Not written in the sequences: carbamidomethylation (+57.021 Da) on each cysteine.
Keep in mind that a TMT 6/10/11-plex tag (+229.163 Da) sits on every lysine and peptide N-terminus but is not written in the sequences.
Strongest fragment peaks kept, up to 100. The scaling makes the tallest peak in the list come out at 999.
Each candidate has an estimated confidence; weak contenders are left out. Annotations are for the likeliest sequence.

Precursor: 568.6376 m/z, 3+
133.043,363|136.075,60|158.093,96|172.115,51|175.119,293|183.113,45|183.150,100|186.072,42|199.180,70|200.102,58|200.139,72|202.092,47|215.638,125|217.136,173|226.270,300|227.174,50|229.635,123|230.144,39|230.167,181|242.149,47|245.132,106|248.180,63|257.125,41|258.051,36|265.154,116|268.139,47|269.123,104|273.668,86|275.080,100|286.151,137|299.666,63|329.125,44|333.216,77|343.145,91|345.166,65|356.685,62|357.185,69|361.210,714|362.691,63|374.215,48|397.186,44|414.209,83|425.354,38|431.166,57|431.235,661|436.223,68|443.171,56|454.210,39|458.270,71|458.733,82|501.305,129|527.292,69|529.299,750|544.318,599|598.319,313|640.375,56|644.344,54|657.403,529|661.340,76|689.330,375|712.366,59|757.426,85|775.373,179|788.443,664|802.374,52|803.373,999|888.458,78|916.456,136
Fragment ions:
y1 +R: 175.119
y3 +AQ: 374.215
y4 +G: 431.235
y5 +L: 544.318
y6 +L: 657.403
y7 +M: 788.443
b1 +M: 361.210
b3 +PA: 529.299
b4 +C: 689.330
b5 +N: 803.373
b6 +I: 916.456
y1-NH3: 158.093
y2-NH3: 286.151
y3-NH3: 357.185
y4-NH3: 414.209
y5-NH3: 527.292
y6-NH3: 640.375
a1: 333.216
a3: 501.305
a5: 775.373
a6: 888.458
internal LL-CO: 199.180
internal AQ: 200.102
internal IM-CO: 217.136
internal LL: 227.174
internal LGA: 242.149
internal IM: 245.132
internal GAQ: 257.125
internal CN: 275.080
internal PAC: 329.125
internal PACN: 443.171
immonium C(cam): 133.043
tag ion: 230.167
Sequence: MPACNIMLLGAQR
Reliability: very high
Alternative assignments: none
PTMs: only the fixed ones; Share of listed intensity explained: 74%; Bonds covered: 10 of 12; Organism: Homo sapiens; Order not fixed by the main ion series: P2-A3, A11-Q12

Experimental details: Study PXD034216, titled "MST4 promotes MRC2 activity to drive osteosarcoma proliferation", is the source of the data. Derived from Homo sapiens. Recorded for this sample: strain: SaOS-2; material: osteosarcoma cells; tmt mix: MST4 overexpression and empty vector control, three replicates each. Proteins were cut into peptides with trypsin. The measurements used Orbitrap Fusion as the mass spectrometer and HCD for fragmentation.